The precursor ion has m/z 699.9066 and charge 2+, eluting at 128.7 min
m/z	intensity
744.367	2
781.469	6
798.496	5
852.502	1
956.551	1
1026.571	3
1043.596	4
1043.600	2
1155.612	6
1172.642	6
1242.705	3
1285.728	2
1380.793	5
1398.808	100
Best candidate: LIESSAPGIISRR
Assignment confidence: 0.90
Modifications: none
Explained intensity: 91%
Bond coverage: 4 of 12
Protein's organism: Physcomitrium patens
Neutral mass: 1397.799 Da
Fragment ions: 781.469 -> y(7)-NH3, 798.496 -> y(7), 852.502 -> y(8)-NH3, 1026.571 -> y(10)-NH3, 1043.596 -> y(10), 1155.612 -> y(11)-NH3, 1172.642 -> y(11), 1285.728 -> y(12), 1398.808 -> p

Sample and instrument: The sample derives from Physcomitrium patens. enzyme=trypsin. Spectra from LTQ Orbitrap Velos.